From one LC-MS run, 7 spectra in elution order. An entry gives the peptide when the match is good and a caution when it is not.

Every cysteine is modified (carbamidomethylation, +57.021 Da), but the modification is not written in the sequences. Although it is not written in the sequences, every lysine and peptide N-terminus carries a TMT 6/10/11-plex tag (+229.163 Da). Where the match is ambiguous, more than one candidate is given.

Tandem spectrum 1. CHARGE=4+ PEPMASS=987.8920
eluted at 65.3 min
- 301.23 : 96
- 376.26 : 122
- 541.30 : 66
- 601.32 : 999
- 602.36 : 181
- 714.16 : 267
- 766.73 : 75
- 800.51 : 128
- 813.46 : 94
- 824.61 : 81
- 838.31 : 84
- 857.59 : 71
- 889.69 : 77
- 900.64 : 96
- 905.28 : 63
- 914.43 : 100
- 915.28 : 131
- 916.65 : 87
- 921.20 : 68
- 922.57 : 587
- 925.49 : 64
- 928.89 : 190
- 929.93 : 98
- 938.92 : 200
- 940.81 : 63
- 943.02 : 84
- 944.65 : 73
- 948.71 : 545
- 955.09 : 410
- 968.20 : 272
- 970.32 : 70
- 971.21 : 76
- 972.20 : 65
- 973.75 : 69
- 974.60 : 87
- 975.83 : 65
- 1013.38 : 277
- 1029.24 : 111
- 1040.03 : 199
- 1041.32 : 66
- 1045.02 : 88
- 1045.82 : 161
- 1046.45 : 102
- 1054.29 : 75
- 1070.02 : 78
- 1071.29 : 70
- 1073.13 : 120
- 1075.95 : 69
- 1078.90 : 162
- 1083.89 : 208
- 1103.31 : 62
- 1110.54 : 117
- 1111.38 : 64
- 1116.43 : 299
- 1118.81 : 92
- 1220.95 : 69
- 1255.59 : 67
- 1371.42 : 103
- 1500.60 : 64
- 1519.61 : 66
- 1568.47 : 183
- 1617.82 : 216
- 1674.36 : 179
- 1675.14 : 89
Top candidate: EVEEDS[Phospho]EDEEM[Oxidation]SEDEEDDS[Phospho]SGEEVVIPQK isolated at M+1 0.40; else EVEEDS[Phospho]EDEEM[Oxidation]SEDEEDDSS[Phospho]GEEVVIPQK isolated at M+1 0.40
The site of the modification is ambiguous.
Assignments under the best match:
* 301.23 = y3(2+)
* 376.26 = y1
* 601.32 = y3
* 602.36 = y3 M+1
* 813.46 = y5
* 921.20 = y14(2+)
* 940.81 = b14-98(2+)
* 970.32 = a6
* 1054.29 = b15(2+)
* 1070.02 = b16-98(2+)
* 1118.81 = b16(2+)
* 1371.42 = b9
* 1500.60 = b10
* 1568.47 = b25-98(2+) or b24(2+)
* 1617.82 = b25(2+)
* 1674.36 = b26(2+)

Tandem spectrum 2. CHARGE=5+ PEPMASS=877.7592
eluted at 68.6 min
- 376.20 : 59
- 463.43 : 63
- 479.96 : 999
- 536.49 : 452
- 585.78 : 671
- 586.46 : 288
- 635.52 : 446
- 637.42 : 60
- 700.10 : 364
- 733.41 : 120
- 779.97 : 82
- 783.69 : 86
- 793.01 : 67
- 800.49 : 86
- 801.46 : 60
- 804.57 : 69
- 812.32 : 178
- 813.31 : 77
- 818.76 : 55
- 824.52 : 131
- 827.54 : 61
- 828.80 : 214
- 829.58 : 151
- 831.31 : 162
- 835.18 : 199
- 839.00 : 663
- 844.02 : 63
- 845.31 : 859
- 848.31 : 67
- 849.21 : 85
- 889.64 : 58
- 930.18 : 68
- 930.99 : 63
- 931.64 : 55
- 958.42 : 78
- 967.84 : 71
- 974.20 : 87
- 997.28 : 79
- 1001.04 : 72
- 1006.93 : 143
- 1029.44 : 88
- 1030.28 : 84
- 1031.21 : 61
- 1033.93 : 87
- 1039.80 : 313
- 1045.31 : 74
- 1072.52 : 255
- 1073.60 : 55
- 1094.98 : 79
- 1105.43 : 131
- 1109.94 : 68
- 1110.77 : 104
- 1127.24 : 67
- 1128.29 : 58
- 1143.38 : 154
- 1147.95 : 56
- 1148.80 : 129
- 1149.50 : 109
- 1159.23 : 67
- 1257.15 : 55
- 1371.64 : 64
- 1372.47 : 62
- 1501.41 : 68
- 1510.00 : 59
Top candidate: EVEEDS[Phospho]EDEEM[Oxidation]SEDEEDDS[Phospho]S[Phospho]GEEVVIPQKK 0.40; else EVEEDS[Phospho]EDEEM[Oxidation]S[Phospho]EDEEDDSS[Phospho]GEEVVIPQKK 0.30; else EVEEDS[Phospho]EDEEM[Oxidation]S[Phospho]EDEEDDS[Phospho]SGEEVVIPQKK 0.10; else EVEEDSEDEEM[Oxidation]S[Phospho]EDEEDDS[Phospho]S[Phospho]GEEVVIPQKK 0.10
The site of the modification is ambiguous.
From protein: Nucleolin (NCL, P19338)
Location: 23-52
Assignments under the best match:
* 376.20 = y1
* 479.96 = y4(2+)
* 536.49 = y5(2+)
* 585.78 = y6(2+)
* 635.52 = y7(2+)
* 700.10 = y8(2+)
* 733.41 = y2
* 793.01 = y10(2+)
* 824.52 = b11(2+)
* 827.54 = y11-98(2+)
* 831.31 = b5
* 1029.44 = b7-98
* 1109.94 = b16-18(2+)
* 1371.64 = b9
* 1372.47 = b9 M+1

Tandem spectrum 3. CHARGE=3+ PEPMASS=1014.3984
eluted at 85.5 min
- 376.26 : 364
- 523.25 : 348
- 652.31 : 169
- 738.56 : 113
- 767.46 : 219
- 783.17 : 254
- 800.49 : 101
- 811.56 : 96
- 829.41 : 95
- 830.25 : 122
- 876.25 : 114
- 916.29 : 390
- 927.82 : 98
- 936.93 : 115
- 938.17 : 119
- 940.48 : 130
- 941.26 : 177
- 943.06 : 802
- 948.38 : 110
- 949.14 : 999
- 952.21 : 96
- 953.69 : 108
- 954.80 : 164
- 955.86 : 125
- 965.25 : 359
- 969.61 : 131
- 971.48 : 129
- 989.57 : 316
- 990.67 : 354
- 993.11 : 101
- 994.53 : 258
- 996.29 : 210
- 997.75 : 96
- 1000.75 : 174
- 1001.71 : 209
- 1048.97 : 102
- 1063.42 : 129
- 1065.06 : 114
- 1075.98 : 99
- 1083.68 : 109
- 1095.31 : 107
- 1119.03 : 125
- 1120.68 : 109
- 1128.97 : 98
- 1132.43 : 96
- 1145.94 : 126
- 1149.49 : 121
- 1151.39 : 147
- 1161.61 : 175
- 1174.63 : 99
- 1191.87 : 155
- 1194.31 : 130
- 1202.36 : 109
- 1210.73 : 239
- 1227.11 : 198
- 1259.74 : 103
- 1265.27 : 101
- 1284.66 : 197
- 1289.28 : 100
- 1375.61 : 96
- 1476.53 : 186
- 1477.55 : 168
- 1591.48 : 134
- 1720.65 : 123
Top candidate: LNDLDS[Phospho]DS[Phospho]NLDEEES[Phospho]EDEFK 0.95
Elemental formula: C111[13C]8H186N25[15N]2O59P3
From protein: Remodeling and spacing factor 1 (RSF1, Q96T23)
Location: 1091-1110
Assignments:
* 376.26 = y1
* 523.25 = y2
* 652.31 = y3
* 767.46 = y4
* 783.17 = y10(2+)
* 800.49 = b5
* 876.25 = b13-98(2+)
* 916.29 = b13-18(2+)
* 971.48 = y13-18(2+)
* 989.57 = b14(2+)
* 1063.42 = y6
* 1128.97 = b16-18(2+)
* 1151.39 = b8-98
* 1259.74 = b18(2+)
* 1284.66 = b19-98(2+)
* 1476.53 = b10
* 1477.55 = b10 M+1
* 1591.48 = b11
* 1720.65 = b12

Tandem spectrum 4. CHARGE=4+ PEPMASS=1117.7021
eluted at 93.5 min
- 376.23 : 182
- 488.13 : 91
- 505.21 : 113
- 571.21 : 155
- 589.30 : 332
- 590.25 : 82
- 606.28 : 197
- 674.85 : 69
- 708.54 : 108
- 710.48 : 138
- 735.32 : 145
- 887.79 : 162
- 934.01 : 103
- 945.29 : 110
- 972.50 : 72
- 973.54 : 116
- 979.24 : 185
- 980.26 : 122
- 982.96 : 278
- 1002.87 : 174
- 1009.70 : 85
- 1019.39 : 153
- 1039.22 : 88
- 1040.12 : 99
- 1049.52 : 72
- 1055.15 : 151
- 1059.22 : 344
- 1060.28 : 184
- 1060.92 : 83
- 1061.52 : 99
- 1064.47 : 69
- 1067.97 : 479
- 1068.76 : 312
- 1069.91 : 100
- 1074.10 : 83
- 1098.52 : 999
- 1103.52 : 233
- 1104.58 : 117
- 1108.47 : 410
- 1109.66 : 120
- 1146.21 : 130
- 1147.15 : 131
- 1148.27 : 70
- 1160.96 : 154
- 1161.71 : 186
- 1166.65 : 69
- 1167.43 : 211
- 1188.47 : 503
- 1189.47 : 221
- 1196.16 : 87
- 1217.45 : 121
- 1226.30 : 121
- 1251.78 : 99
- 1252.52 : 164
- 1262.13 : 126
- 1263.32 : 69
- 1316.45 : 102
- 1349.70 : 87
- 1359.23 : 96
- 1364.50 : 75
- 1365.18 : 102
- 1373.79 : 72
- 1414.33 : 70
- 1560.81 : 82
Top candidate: EET[Phospho]PPPVEPEEEEDTEDAGLDDWEAMAS[Phospho]DEETEK isolated at M+1 0.75; else EETPPPVEPEEEEDT[Phospho]EDAGLDDWEAMAS[Phospho]DEETEK isolated at M+1 0.20
The site of the modification is ambiguous.
From protein: Eukaryotic translation initiation factor 5B (EIF5B, O60841)
Location: 484-517
Assignments under the best match:
* 376.23 = y1
* 488.13 = b2
* 505.21 = y2
* 571.21 = b3-98
* 589.30 = y3-17
* 590.25 = y3-17 M+1
* 606.28 = y3
* 674.85 = y9(2+)
* 735.32 = y4
* 934.01 = y14-98(2+)
* 982.96 = y14(2+)
* 1067.97 = y16(2+)
* 1103.52 = y17(2+)
* 1160.96 = y18(2+)
* 1167.43 = b18(2+)
* 1188.47 = b8
* 1189.47 = b8 M+1
* 1217.45 = y8
* 1252.52 = b20(2+)

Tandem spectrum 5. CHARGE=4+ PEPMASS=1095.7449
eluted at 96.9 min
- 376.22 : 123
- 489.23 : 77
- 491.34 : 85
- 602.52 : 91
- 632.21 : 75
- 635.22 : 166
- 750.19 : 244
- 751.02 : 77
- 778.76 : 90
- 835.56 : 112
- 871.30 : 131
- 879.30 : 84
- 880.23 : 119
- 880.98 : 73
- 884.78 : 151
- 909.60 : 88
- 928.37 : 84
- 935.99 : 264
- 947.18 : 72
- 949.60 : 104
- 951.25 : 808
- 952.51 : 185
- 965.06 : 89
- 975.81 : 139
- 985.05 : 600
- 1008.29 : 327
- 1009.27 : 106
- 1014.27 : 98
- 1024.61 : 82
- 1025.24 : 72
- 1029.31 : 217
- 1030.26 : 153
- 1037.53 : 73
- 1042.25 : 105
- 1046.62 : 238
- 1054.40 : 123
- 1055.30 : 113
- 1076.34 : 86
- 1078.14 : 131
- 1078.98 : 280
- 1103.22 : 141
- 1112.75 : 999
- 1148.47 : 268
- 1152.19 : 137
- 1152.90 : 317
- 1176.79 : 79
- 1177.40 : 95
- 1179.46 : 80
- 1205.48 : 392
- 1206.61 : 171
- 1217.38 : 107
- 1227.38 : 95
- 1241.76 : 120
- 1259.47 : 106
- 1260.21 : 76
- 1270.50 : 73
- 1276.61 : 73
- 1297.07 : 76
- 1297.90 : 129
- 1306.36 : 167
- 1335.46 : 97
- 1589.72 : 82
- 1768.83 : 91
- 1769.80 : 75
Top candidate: EGES[Phospho]PAAGPPPQELVEEEPSAPPTLLEEET[Phospho]EDGSDK isolated at M+1 0.60; else EGES[Phospho]PAAGPPPQELVEEEPSAPPT[Phospho]LLEEETEDGSDK isolated at M+1 0.20
The site of the modification is ambiguous.
Assignments under the best match:
* 376.22 = y1
* 491.34 = y2
* 635.22 = y4
* 750.19 = y5
* 751.02 = y5 M+1
* 879.30 = y6
* 880.23 = b6
* 951.25 = b7
* 985.05 = y15(2+)
* 1008.29 = b8
* 1009.27 = b8 M+1
* 1029.31 = b18-98(2+)
* 1042.25 = y7-18
* 1078.14 = b19-98(2+)
* 1078.98 = b18(2+)
* 1112.75 = y18(2+)
* 1177.40 = y19(2+)
* 1205.48 = b22-98(2+)
* 1241.76 = y20(2+)
* 1297.07 = y21-18(2+)
* 1306.36 = y21(2+) or y22-98(2+)
* 1589.72 = y26(2+)
* 1768.83 = b15
* 1769.80 = b15 M+1

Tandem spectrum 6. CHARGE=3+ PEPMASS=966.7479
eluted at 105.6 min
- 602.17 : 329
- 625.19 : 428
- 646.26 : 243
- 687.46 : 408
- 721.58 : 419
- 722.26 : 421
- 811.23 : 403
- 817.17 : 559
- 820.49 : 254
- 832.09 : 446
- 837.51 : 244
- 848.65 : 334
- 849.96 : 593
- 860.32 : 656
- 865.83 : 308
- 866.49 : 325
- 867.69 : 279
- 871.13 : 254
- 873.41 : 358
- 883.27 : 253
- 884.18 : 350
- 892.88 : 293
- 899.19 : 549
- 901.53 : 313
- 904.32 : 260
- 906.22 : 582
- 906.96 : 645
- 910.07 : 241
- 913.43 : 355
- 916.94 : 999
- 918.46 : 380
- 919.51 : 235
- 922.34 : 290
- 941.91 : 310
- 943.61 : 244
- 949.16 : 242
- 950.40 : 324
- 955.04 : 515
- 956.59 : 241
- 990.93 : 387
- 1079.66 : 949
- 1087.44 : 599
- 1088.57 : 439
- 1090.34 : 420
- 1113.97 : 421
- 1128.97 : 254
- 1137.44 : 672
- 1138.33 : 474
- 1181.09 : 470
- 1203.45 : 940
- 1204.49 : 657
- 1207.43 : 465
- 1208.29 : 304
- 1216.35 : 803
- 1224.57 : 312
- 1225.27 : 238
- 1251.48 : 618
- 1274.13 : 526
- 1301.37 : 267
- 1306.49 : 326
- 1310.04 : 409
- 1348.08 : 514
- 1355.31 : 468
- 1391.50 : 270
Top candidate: TQEDEEEISTS[Phospho]PGVSEFVSDAFDA 0.55; else TQEDEEEISTSPGVS[Phospho]EFVSDAFDA 0.10; else TQEDEEEIS[Phospho]TSPGVSEFVSDAFDA 0.05
The site of the modification is ambiguous.
Assignments under the best match:
* 625.19 = y6
* 871.13 = y8
* 906.22 = b14(2+)
* 1087.44 = y10
* 1088.57 = y10 M+1
* 1090.34 = b7
* 1137.44 = b18(2+)
* 1181.09 = b19(2+)
* 1203.45 = b8
* 1204.49 = b8 M+1
* 1225.27 = b21-98(2+)
* 1274.13 = b21(2+)
* 1391.50 = b10

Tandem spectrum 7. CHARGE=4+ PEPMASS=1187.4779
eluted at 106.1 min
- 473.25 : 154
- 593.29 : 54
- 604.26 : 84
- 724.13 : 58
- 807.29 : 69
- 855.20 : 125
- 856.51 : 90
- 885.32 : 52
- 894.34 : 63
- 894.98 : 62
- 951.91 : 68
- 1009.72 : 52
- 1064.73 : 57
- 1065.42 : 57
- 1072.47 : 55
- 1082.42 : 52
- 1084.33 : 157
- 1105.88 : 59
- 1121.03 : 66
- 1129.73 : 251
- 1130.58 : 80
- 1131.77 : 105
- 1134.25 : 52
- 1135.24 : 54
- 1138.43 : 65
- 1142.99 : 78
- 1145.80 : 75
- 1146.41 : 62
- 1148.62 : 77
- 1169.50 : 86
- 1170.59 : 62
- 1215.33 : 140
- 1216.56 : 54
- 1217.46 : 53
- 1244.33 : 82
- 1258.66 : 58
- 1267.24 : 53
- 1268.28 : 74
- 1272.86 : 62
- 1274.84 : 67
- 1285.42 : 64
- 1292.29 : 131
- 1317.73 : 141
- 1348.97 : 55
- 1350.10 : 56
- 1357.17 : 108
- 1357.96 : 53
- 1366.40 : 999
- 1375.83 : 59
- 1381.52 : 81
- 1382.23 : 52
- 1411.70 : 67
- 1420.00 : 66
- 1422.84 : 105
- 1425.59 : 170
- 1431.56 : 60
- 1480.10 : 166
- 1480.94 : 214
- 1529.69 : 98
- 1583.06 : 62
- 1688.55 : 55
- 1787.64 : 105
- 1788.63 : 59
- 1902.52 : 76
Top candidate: FSEMMNN[Deamidated]MGGDEDVDLPEVDGADDDS[Phospho]QDSDDEKMPDLE isolated at M+1 0.55; else FSEMMN[Deamidated]NMGGDEDVDLPEVDGADDDS[Phospho]QDSDDEKMPDLE isolated at M+1 0.30
From protein: Prostaglandin E synthase 3 (PTGES3, Q15185)
Location: 123-160
Assignments under the best match:
* 473.25 = y4
* 593.29 = b3
* 604.26 = y5
* 724.13 = b4
* 855.20 = b5
* 1072.47 = y7-18
* 1084.33 = b7
* 1145.80 = y18(2+)
* 1215.33 = b8
* 1292.29 = b22(2+)
* 1317.73 = y21(2+)
* 1350.10 = b23(2+)
* 1357.17 = y22-18(2+)
* 1366.40 = y22(2+)
* 1422.84 = y23(2+)
* 1480.10 = y24(2+)
* 1480.94 = y25-98(2+)
* 1529.69 = y25(2+)
* 1787.64 = b14
* 1788.63 = b14 M+1
* 1902.52 = b15

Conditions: The sample analysed here came from Homo sapiens. Conditions of this sample: strain: HEK293T; material: cells; extract: phosphopeptide enrichment (Fe-NTA); fraction: 2. Enzyme: trypsin. The instrument was Orbitrap Fusion Lumos, and the fragmentation method was CID. Low-resolution MS/MS; allow 0.5 m/z on fragment masses.